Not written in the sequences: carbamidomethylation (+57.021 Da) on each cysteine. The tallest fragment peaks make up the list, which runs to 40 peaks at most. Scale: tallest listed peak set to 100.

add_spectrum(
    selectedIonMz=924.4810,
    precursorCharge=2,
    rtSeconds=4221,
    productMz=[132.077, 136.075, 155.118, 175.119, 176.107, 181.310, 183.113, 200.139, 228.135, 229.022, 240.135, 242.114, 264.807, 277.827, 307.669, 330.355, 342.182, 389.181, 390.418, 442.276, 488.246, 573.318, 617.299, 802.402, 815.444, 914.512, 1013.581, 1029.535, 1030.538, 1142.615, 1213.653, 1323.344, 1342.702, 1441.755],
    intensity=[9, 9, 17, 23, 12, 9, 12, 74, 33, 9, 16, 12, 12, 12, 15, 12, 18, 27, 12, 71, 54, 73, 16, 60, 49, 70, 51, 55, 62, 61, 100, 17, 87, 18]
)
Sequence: FTGTVEAEVVEIMPLGR
ID confidence: 99%
Chemical formula: C82H134N20O26S
Calculated mass: 1846.9499 Da
Precursor mass error: -1.3 ppm
Intensity explained: 58%
Bond coverage: 9 of 16
Observed mass: 1846.947 Da
Interpreted peaks: y1 175.119, y4 442.276, y5 573.318, y7 815.444, y8 914.512, y9 1013.581, y10 1142.615, y11 1213.653, y12 1342.702, b4-H2O 389.181, b5-H2O 488.246, internal IMP 342.182

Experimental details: Sample details: organism: Helicobacter pylori. Enzymatic digestion was performed using trypsin.